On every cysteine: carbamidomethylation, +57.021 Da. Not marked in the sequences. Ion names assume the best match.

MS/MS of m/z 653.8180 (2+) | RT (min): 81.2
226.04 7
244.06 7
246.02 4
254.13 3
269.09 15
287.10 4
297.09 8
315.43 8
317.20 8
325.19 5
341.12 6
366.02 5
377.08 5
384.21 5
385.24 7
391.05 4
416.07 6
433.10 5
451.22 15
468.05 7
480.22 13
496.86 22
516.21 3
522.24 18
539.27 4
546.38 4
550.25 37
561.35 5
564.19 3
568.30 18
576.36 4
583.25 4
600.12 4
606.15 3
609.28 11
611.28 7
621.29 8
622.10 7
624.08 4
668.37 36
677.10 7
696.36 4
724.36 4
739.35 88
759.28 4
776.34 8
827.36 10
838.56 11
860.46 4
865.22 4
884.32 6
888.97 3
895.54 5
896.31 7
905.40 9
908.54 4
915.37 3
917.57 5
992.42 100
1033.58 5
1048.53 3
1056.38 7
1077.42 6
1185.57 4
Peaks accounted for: y2 246.02; y3 317.20; y4 480.22; y5 611.28; y6 668.37; y7 739.35; y8 838.56; y9 895.54; y10 992.42; y10 2+ 496.86; b3 244.06; b7 568.30; b9 696.36; b10 827.36; b3-H2O 226.04; b4-H2O 297.09; b6-H2O 451.22; b7-H2O 550.25; b8-H2O 621.29; a4 287.10; a5 384.21
Peptide call: EGGAPGVAGMYAAR, 0.99
Modifications: none
Chemical formula: C55H87N17O18S
Calculated mass: 1305.6136 Da
Backbone bonds with an ion: 10 of 13
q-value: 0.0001
Order not shown by the fragments: E1-G3, A13-R14

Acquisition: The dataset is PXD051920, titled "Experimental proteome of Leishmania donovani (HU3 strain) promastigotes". Sample origin: Leishmania donovani. Sample conditions: strain: HU3; material: promastigote cells; time: mid-logarithmic growth phase; medium: RPMI with 10% fetal bovine serum and hemin. Digestion protease: trypsin. MS instrument: LTQ Orbitrap Velos. Fragment m/z values are accurate only to about 0.5.